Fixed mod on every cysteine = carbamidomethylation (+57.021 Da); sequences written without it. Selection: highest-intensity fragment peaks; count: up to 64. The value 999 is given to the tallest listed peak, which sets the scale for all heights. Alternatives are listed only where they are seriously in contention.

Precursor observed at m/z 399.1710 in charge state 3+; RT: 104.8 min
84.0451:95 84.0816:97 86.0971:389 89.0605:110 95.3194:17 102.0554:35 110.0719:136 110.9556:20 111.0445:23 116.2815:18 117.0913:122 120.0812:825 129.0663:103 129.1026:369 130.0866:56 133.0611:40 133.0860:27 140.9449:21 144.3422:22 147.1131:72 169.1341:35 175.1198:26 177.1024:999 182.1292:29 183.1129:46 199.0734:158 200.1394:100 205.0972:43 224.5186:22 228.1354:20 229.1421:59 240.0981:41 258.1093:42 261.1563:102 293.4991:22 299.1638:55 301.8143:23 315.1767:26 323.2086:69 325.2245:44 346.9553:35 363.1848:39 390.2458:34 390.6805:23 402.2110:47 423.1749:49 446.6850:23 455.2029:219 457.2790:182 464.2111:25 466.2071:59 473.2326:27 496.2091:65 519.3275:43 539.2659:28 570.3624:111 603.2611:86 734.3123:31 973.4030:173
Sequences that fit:
* GFEQMHSM(+15.99)GR [0.98]
PTMs: oxidation on M8 | Formula: C48H74N16O16S2 | Theoretical neutral mass: 1194.4910 Da | Precursor error: +0.1 ppm | Bonds covered: 5 of 9 | Order not shown by the fragments: G1-F2, E3-Q4, S7-G9
Fragment matches:
84.0451 95 immonium E-H2O
84.0816 97 ?
86.0971 389 ?
89.0605 110 ?
95.3194 17 ?
102.0554 35 immonium E
110.0719 136 immonium H
110.9556 20 ?
111.0445 23 ?
116.2815 18 ?
117.0913 122 ?
120.0812 825 immonium F
129.0663 103 ?
129.1026 369 ?
130.0866 56 ?
133.0611 40 ?
133.0860 27 ?
140.9449 21 ?
144.3422 22 ?
147.1131 72 ?
169.1341 35 ?
175.1198 26 y1
177.1024 999 a2
182.1292 29 ?
183.1129 46 ?
199.0734 158 ?
200.1394 100 ?
205.0972 43 b2
224.5186 22 ?
228.1354 20 ?
229.1421 59 ?
240.0981 41 internal EQ-H2O
258.1093 42 internal EQ
261.1563 102 ?
293.4991 22 ?
299.1638 55 ?
301.8143 23 ?
315.1767 26 y3-CH4SO
323.2086 69 ?
325.2245 44 ?
346.9553 35 ?
363.1848 39 ?
390.2458 34 ?
390.6805 23 ?
402.2110 47 y4-CH4SO
423.1749 49 y7-NH3^2+
446.6850 23 ?
455.2029 219 ?
457.2790 182 ?
464.2111 25 y8-CH4SO^2+
466.2071 59 y4
473.2326 27 ?
496.2091 65 y8^2+
519.3275 43 ?
539.2659 28 y5-CH4SO
570.3624 111 ?
603.2611 86 y5
734.3123 31 y6
973.4030 173 y8-H2O

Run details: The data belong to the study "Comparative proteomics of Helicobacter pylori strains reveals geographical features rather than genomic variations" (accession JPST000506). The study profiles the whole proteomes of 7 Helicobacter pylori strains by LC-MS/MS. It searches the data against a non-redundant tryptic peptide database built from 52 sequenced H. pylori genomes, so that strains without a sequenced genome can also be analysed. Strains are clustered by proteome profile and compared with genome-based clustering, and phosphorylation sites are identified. Digested with trypsin.